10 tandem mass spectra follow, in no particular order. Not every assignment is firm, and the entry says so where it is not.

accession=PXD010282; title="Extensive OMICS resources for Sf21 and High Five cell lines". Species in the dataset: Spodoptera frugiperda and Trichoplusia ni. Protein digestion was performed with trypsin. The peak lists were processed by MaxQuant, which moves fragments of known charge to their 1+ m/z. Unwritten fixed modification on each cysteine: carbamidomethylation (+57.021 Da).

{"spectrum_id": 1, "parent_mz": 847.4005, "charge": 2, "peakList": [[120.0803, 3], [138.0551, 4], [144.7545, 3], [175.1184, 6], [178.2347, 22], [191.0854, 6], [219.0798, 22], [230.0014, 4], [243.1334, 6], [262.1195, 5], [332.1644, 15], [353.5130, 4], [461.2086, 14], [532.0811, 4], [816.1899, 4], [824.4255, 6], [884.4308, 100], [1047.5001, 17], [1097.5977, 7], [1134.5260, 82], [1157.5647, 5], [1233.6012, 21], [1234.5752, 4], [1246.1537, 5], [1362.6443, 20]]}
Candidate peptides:
- SMLEVSYPMEN[-17.0265]GVVR: 0.65
- another sequence or form: 0.35
Fragment assignments:
- 175.1184: y1
- 884.4308: y8
- 1047.5001: y9
- 1134.5260: y10
- 1233.6012: y11
- 1362.6443: y12
- 219.0798: b2
- 332.1644: b3
- 461.2086: b4
- 191.0854: a2
- 243.1334: int LE

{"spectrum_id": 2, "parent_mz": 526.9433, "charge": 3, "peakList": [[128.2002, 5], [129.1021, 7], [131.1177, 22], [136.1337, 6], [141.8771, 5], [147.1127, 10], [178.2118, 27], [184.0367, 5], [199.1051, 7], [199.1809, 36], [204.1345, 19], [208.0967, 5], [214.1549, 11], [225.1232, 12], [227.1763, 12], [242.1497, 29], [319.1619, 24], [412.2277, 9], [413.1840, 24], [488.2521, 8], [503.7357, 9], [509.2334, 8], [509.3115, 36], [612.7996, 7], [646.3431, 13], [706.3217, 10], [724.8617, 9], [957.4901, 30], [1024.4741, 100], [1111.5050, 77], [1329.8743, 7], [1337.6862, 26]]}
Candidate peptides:
- LQLLSPFDKW[+31.9898]DGK: 0.85
- another sequence or form: 0.15
Fragment assignments:
- 147.1127: y1
- 204.1345: y2
- 319.1619: y3
- 1024.4741: y8
- 1111.5050: y9
- 612.7996: y10^2+
- 1337.6862: y11
- 242.1497: b2
- 129.1021: y1-H2O
- 503.7357: y8-H2O^2+
- 724.8617: y12-NH3^2+
- 225.1232: b2-NH3
- 214.1549: a2
- 199.1809: int LL-CO
- 227.1763: int LL
- 488.2521: int PFDK
- 706.3217: int PFDKW[+31.9898]

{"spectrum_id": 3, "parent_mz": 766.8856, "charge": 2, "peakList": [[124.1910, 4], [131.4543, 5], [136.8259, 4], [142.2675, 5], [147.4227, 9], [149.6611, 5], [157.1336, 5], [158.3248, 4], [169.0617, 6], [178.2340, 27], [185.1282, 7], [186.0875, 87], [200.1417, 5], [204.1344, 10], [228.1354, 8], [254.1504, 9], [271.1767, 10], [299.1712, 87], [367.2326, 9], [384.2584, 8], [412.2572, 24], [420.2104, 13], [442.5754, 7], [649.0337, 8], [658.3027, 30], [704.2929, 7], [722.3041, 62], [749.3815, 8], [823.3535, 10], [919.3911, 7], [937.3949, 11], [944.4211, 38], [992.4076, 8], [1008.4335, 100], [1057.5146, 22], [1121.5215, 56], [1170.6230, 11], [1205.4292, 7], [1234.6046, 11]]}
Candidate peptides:
- ANILIANTPM[+15.9949]DTDK: 0.95
Fragment assignments:
- 722.3041: y6
- 823.3535: y7
- 937.3949: y8
- 1008.4335: y9
- 1121.5215: y10
- 1234.6046: y11
- 186.0875: b2
- 299.1712: b3
- 412.2572: b4
- 658.3027: y6-CH4SO
- 704.2929: y6-H2O
- 919.3911: y8-H2O
- 1057.5146: y10-CH4SO
- 169.0617: b2-NH3
- 271.1767: a3
- 157.1336: int IA-CO
- 185.1282: int IA
- 200.1417: int NI-CO
- 228.1354: int NI

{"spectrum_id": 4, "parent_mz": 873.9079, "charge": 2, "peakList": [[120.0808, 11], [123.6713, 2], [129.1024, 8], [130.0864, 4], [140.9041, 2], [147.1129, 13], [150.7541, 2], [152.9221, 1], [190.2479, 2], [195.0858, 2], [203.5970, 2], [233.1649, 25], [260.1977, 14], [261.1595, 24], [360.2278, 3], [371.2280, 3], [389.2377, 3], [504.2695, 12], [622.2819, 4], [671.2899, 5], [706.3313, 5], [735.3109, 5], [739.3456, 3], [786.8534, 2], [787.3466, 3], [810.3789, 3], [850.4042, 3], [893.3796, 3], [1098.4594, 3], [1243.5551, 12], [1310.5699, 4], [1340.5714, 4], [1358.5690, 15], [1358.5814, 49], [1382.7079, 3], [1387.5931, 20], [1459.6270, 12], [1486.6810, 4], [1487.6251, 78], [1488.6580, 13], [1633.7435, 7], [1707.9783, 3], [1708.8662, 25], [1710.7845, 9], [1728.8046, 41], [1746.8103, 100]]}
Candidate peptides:
- IFVGGLSSEISDDEIK plus a calcium ion in place of two protons (+37.947 Da), site not determined: 0.90
Fragment assignments:
- 147.1129: y1
- 260.1977: y2
- 389.2377: y3
- 504.2695: y4
- 706.3313: y6
- 1387.5931: y13
- 1486.6810: y14
- 1633.7435: y15
- 261.1595: b2
- 360.2278: b3
- 1243.5551: b12
- 1358.5814: b13
- 1487.6251: b14
- 129.1024: y1-H2O
- 130.0864: y1-NH3
- 371.2280: y3-H2O
- 735.3109: y14-NH3^2+
- 1340.5714: b13-H2O
- 233.1649: a2
- 1459.6270: a14
- 1746.8103: prec
- 120.0808: imm(F)

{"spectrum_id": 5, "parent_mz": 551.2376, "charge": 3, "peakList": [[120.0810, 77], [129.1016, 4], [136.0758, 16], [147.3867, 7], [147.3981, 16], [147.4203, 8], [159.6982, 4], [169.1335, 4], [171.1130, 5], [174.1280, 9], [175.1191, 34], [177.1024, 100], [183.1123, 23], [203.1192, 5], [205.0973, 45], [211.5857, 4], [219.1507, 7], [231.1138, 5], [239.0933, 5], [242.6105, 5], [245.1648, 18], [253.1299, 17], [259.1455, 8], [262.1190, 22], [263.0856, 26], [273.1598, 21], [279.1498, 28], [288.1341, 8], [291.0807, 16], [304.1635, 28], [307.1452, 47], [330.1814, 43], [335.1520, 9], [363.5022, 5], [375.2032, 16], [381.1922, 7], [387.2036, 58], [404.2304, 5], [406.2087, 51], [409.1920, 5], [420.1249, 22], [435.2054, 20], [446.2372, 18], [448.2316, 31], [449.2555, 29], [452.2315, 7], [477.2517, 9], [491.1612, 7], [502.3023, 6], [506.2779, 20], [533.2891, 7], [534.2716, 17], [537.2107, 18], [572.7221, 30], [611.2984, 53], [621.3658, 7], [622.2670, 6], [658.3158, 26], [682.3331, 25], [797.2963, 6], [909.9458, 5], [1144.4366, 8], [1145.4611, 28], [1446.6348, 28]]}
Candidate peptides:
- GFGFVAFEDPDAAER + an aluminium ion in place of three protons (+23.958 Da) (site open): 0.90
Fragment assignments:
- 175.1191: y1
- 304.1635: y2
- 375.2032: y3
- 446.2372: y4
- 658.3158: y6
- 797.2963: y7
- 537.2107: y9^2+
- 1144.4366: y10
- 572.7221: y10^2+
- 622.2670: y11^2+
- 205.0973: b2
- 262.1190: b3
- 409.1920: b4
- 177.1024: a2
- 381.1922: a4
- 120.0810: imm(F)

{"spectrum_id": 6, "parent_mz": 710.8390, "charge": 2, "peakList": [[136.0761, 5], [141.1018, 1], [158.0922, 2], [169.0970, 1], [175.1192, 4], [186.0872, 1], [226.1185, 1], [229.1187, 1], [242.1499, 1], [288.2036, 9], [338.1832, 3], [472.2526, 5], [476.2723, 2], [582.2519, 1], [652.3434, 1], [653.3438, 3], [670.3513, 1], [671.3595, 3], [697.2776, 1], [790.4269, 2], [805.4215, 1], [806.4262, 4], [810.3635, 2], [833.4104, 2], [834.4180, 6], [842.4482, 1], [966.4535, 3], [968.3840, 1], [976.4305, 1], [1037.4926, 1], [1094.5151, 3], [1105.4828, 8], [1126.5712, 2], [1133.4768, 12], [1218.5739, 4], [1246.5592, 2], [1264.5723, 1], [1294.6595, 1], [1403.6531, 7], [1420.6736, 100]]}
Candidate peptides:
- NALEEYVYELR + a sodium ion in place of a proton (+21.982 Da) (site open): 0.35
- another sequence or form: 0.65
Fragment assignments:
- 175.1192: y1
- 288.2036: y2
- 842.4482: y6
- 186.0872: b2
- 1133.4768: b9
- 1246.5592: b10
- 1105.4828: y8-NH3
- 1218.5739: y9-NH3
- 158.0922: a2
- 1420.6736: prec
- 136.0761: imm(Y)

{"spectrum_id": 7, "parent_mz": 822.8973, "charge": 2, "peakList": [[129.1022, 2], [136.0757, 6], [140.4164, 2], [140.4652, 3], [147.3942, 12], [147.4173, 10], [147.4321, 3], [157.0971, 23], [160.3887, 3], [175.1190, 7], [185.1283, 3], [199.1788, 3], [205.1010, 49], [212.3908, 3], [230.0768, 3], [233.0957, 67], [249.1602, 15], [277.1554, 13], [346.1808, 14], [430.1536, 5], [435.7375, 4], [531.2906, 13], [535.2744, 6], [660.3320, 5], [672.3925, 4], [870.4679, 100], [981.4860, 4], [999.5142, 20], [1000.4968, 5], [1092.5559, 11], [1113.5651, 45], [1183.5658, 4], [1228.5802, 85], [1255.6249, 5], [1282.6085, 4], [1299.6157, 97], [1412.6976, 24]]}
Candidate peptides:
- TMIAN[+0.9840]NEPLENLER: 0.95
Fragment assignments:
- 175.1190: y1
- 531.2906: y4
- 660.3320: y5
- 870.4679: y7
- 435.7375: y7^2+
- 999.5142: y8
- 1113.5651: y9
- 1228.5802: y10
- 1299.6157: y11
- 1412.6976: y12
- 233.0957: b2
- 346.1808: b3
- 205.1010: a2
- 185.1283: int IA
- 230.0768: int N[+0.9840]N
- 430.1536: int AN[+0.9840]NE

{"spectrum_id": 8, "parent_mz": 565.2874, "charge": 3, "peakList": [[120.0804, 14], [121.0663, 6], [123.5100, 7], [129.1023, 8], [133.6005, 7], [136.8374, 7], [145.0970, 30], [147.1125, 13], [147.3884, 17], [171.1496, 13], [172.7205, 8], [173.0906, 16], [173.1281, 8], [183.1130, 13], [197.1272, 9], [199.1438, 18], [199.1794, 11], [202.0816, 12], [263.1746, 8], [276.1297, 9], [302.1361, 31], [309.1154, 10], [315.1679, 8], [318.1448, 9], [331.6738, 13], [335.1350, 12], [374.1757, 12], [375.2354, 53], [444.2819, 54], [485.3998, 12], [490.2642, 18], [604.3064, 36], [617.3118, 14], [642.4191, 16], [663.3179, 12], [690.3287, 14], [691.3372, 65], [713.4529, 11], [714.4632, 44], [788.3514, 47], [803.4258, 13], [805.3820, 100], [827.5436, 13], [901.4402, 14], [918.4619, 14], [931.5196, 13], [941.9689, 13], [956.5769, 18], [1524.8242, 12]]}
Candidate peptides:
- SNFQSVIINSNN[+0.9840]SLR: 0.98
Fragment assignments:
- 375.2354: y3
- 490.2642: y4
- 604.3064: y5
- 691.3372: y6
- 805.3820: y7
- 918.4619: y8
- 202.0816: b2
- 663.3179: b6
- 788.3514: y7-NH3
- 901.4402: y8-NH3
- 315.1679: int QSV
- 120.0804: imm(F)

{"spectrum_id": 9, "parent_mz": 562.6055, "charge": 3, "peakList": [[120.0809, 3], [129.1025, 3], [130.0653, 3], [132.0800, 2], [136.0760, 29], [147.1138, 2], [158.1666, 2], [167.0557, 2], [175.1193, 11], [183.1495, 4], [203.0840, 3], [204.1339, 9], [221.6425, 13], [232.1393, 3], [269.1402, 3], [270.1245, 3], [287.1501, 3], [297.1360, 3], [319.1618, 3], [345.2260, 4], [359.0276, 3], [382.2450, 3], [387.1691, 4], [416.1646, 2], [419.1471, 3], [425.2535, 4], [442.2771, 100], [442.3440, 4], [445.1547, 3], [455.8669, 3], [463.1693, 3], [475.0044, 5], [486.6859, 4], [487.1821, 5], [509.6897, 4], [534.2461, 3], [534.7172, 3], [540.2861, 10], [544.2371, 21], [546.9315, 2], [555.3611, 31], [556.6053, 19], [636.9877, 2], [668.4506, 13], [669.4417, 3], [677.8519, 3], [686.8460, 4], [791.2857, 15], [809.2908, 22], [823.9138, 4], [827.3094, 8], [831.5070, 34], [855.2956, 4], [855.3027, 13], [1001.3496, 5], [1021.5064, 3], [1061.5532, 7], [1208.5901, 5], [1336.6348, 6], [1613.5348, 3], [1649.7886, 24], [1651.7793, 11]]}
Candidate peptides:
- QWYESHYLLPLGR and an aluminium ion in place of three protons (+23.958 Da), position not fixed by the fragments: 0.90
Fragment assignments:
- 175.1193: y1
- 232.1393: y2
- 345.2260: y3
- 442.2771: y4
- 221.6425: y4^2+
- 555.3611: y5
- 668.4506: y6
- 831.5070: y7
- 1208.5901: y10
- 855.3027: b6
- 509.6897: b7^2+
- 425.2535: y4-NH3
- 297.1360: b2-H2O
- 419.1471: b6-H2O^2+
- 1001.3496: b7-NH3
- 287.1501: a2
- 827.3094: a6
- 556.6053: prec-H2O^3+
- 136.0760: imm(Y)

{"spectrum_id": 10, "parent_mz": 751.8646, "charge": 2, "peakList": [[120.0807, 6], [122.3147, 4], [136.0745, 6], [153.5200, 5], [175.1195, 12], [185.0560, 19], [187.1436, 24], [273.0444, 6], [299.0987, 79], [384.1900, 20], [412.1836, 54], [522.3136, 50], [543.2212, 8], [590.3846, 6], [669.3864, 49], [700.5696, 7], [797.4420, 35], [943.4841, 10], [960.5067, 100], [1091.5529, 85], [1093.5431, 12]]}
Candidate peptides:
- SN[-17.0265]NIMYQFPLHR: 0.65
- SNN[-17.0265]IMYQFPLHR: 0.10
- another sequence or form: 0.25
Fragment assignments, taking the likeliest candidate:
- 175.1195: y1
- 522.3136: y4
- 669.3864: y5
- 797.4420: y6
- 960.5067: y7
- 1091.5529: y8
- 185.0560: b2
- 299.0987: b3
- 412.1836: b4
- 543.2212: b5
- 943.4841: y7-NH3
- 384.1900: a4
- 120.0807: imm(F)
- 136.0745: imm(Y)